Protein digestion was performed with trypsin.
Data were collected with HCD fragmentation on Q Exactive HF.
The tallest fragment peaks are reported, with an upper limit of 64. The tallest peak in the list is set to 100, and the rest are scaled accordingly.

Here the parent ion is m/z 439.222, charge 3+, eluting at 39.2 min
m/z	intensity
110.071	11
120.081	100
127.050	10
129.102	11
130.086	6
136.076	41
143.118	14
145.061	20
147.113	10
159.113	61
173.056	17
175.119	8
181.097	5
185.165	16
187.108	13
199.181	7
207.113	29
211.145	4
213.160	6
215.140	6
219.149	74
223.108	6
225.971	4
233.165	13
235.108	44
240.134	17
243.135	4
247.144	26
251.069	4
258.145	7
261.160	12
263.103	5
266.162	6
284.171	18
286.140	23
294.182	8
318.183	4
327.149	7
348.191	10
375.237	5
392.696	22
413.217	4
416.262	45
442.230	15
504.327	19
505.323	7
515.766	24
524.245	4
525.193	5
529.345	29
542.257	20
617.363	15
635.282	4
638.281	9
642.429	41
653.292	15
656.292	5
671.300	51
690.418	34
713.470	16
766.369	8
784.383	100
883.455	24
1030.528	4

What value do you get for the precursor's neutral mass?
Result 1314.644 Da; calc: (m/z − 1.00728) × 3.

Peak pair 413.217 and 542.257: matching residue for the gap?
It works out to 129.040, which fits glutamate (E) (residue mass 129.043).

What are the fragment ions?
* 147.113 = y(1)
* 284.171 = y(2)
* 413.217 = y(3)
* 207.113 = y(3)²⁺
* 542.257 = y(4)
* 671.300 = y(5)
* 784.383 = y(6)
* 392.696 = y(6)²⁺
* 883.455 = y(7)
* 442.230 = y(7)²⁺
* 1030.528 = y(8)
* 515.766 = y(8)²⁺
* 173.056 = b(2)
* 286.140 = b(3)
* 129.102 = y(1)-H2O
* 130.086 = y(1)-NH3
* 266.162 = y(2)-H2O
* 524.245 = y(4)-H2O
* 653.292 = y(5)-H2O
* 327.149 = y(5)-H2O²⁺
* 766.369 = y(6)-H2O
* 145.061 = a(2)
* 258.145 = a(3)
* 185.165 = int. VL-CO
* 213.160 = int. VL
* 215.140 = int. LE-CO
* 219.149 = int. FV-CO
* 233.165 = int. LF-CO
* 243.135 = int. LE
* 247.144 = int. FV
* 261.160 = int. LF
* 318.183 = int. GLF
* 525.193 = int. EEEH
* 110.071 = immonium H
* 120.081 = immonium F

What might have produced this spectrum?
* DGLFVLEEEHK, 0.99